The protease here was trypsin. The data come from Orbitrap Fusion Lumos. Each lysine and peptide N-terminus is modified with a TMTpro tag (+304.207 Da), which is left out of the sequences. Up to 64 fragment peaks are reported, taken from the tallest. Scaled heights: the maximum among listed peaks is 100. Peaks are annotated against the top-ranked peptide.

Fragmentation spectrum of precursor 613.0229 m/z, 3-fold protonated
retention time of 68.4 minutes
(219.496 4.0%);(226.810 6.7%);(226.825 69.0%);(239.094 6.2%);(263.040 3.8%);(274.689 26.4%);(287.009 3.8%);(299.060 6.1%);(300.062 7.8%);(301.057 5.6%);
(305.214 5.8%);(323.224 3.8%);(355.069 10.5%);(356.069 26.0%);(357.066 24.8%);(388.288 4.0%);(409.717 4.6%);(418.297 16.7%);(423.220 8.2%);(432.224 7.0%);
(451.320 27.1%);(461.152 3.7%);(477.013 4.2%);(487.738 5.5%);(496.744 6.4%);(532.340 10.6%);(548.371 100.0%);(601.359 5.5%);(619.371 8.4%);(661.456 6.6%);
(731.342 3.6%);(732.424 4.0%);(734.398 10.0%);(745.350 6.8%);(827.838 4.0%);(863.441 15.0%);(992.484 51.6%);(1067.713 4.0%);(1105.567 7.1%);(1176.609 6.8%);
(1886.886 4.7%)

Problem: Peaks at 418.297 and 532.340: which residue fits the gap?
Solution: Subtraction gives 114.043, which matches the residue mass of asparagine (N) (114.043).

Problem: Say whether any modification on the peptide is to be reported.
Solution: Yes, the peptide carries deamidation on N4.

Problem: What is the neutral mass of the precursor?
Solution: 1836.047 Da, i.e. (m/z − 1.00728) × 3.

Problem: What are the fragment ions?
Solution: y1 +K (451.32), y2 +P (548.37), y2^2+ (274.69), y3 +L (661.46), b1 +I (418.30), b2 +N (532.34), b3 +S (619.37), b4 +N[+0.9840] (734.40), b5 +E (863.44), b6 +E (992.48), b7 +L (1105.57), b8 +A (1176.61), b3-18 (601.36), internal SN[+0.9840]EE (461.15), cleaved tag (305.21)

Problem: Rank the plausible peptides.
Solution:
1. INSN[+0.9840]EELALPK	99%